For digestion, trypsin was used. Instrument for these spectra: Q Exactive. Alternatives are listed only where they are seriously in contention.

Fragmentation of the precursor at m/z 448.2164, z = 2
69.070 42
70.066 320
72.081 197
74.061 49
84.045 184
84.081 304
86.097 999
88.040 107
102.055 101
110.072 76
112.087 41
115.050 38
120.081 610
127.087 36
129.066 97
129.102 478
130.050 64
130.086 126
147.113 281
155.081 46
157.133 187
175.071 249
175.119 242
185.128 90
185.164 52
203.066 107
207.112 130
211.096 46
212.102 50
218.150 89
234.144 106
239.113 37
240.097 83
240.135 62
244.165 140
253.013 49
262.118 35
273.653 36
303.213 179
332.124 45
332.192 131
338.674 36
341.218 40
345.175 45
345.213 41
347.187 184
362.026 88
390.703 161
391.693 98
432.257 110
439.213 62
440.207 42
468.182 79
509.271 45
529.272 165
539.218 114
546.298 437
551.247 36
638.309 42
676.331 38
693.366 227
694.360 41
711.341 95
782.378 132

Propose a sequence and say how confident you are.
{"DSFNEKR": 0.99}

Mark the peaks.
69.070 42 unassigned
70.066 320 unassigned
72.081 197 unassigned
74.061 49 unassigned
84.045 184 imm E-H2O
84.081 304 imm K-NH3
86.097 999 unassigned
88.040 107 a1
102.055 101 imm E
110.072 76 unassigned
112.087 41 imm R-NH3
115.050 38 unassigned
120.081 610 imm F
127.087 36 unassigned
129.066 97 unassigned
129.102 478 unassigned
130.050 64 unassigned
130.086 126 unassigned
147.113 281 unassigned
155.081 46 unassigned
157.133 187 unassigned
175.071 249 a2
175.119 242 y1
185.128 90 unassigned
185.164 52 unassigned
203.066 107 b2
207.112 130 unassigned
211.096 46 unassigned
212.102 50 unassigned
218.150 89 unassigned
234.144 106 unassigned
239.113 37 unassigned
240.097 83 unassigned
240.135 62 unassigned
244.165 140 unassigned
253.013 49 unassigned
262.118 35 unassigned
273.653 36 y4(2+)
303.213 179 y2
332.124 45 b3-H2O
332.192 131 unassigned
338.674 36 y5-NH3(2+)
341.218 40 unassigned
345.175 45 unassigned
345.213 41 unassigned
347.187 184 y5(2+)
362.026 88 unassigned
390.703 161 y6(2+)
391.693 98 unassigned
432.257 110 y3
439.213 62 p-H2O(2+)
440.207 42 unassigned
468.182 79 unassigned
509.271 45 unassigned
529.272 165 y4-NH3
539.218 114 unassigned
546.298 437 y4
551.247 36 unassigned
638.309 42 unassigned
676.331 38 unassigned
693.366 227 y5
694.360 41 unassigned
711.341 95 unassigned
782.378 132 unassigned

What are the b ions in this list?
b2.

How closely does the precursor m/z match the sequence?
A theoretical m/z of 448.2170 puts the error at -1.4 ppm.

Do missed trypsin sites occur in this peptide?
The missed-cleavage count is 1, with no cut after K6.

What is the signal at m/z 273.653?
m/z 273.653 is y4(2+): the last 4 residues (NEKR), charge 2+.